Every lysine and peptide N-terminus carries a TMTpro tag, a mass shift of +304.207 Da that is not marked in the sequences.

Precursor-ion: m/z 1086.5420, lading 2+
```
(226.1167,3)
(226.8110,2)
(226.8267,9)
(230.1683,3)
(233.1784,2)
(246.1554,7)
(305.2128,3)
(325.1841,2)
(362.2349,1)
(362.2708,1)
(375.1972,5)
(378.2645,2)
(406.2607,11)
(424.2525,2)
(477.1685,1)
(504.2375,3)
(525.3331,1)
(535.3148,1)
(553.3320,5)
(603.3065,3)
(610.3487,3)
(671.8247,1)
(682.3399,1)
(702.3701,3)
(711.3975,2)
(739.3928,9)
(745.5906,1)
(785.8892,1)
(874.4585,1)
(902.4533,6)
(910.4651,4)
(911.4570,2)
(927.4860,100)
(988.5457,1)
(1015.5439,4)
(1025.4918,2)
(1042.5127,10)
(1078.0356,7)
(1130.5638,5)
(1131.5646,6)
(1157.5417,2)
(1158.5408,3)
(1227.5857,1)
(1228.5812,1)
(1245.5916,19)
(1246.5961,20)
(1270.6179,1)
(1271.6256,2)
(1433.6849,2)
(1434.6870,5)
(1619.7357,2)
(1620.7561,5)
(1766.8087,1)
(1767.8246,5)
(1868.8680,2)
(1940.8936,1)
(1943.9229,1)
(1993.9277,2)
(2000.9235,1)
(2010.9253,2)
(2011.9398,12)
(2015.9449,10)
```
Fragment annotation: 246.16 y2 | 375.20 y3 | 504.24 y4 | 603.31 y5 | 702.37 y6 | 927.49 y8 | 1042.51 y9 | 1157.54 y10 | 1270.62 y11 | 1433.68 y12 | 1619.74 y14 | 1766.81 y15 | 406.26 b1 | 553.33 b2 | 610.35 b3 | 739.39 b4 | 902.45 b5 | 1015.54 b6 | 1130.56 b7 | 1245.59 b8 | 910.47 y8-NH3 | 1025.49 y9-NH3 | 535.31 b2-H2O | 1227.59 b8-H2O | 378.26 a1 | 525.33 a2 | 711.40 a4 | 874.46 a5 | 226.12 internal-PQ | 325.18 internal-PQV | 424.25 internal-PQVV | 682.34 internal-PQVVEE | 305.21 whole tag | 1131.56 b7 13C | 1158.54 y10 13C | 1228.58 b8-H2O 13C | 1246.60 b8 13C
Potential peptides:
1) TFGEYLDDPQVVEEAR	secure, 99%
Modifications: only the fixed ones | Molecular formula: C90[13C]7H147N21[15N]2O33 | Calculated mass: 2171.0707 Da | Precursor mass error: -0.6 ppm | Share of listed intensity explained: 76% | Bonds covered: 13 of 15 | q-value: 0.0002 | From protein: AraC effector-binding domain-containing protein (Bd2765, Q6MJL0) | Position in protein: 74-89 | Residues the ladder does not order: P9-Q10, A15-R16

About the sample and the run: Sampled organism(s): Bdellovibrio bacteriovorus HD100. Conditions of this sample: strain: HD100 and K-12 MG1655; material: cell pellet; genotype: wild type; medium: Ca/HEPES buffer. Protein cleavage by trypsin. The instrument in this experiment was Orbitrap Fusion Lumos.